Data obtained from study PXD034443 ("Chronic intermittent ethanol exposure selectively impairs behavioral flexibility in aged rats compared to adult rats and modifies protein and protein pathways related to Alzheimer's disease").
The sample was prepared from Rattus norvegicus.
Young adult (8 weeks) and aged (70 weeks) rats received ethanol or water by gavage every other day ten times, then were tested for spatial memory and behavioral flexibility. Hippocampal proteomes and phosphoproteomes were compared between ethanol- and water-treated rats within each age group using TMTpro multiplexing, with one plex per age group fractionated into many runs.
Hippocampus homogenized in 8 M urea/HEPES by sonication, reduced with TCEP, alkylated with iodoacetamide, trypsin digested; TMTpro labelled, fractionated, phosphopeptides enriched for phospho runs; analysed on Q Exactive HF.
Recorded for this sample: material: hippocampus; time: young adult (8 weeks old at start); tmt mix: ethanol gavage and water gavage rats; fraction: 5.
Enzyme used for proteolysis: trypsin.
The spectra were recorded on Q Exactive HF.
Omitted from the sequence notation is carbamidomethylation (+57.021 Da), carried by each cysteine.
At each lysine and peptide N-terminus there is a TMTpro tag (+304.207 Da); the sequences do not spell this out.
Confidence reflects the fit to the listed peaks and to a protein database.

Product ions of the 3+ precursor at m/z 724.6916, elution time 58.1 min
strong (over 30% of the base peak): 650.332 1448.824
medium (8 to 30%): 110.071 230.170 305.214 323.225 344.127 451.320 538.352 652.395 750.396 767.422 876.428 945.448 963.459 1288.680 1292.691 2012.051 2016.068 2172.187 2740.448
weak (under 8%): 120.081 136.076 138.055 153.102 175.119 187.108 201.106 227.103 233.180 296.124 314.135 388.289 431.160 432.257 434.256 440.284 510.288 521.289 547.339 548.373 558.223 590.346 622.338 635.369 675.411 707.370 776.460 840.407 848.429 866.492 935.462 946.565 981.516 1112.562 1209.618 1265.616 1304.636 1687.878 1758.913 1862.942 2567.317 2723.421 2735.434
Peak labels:
y1	451.320
y2	538.352
y3	652.395
y4	767.422
y5	866.492
y6	981.516
y7	1112.562
y8	1209.618
b1	434.256
b2	521.289
b3	650.332
b5	876.428
b6	963.459
y3-NH3	635.369
y4-NH3	750.396
b6-H2O	945.448
a3	622.338
a5	848.429
a6	935.462
int(SEP-H2O)	296.124
int(SEP)	314.135
int(PMD)	344.127
int(SPMD)	431.160
int(PMDVD)	558.223
tag ion	305.214
First choice: ESEPESPMDVDNSK
Estimated probability: 99%
Other possibilities: none found
Modified residues: only the fixed ones | Error: -0.9 ppm | Backbone bonds with an ion: 12 of 13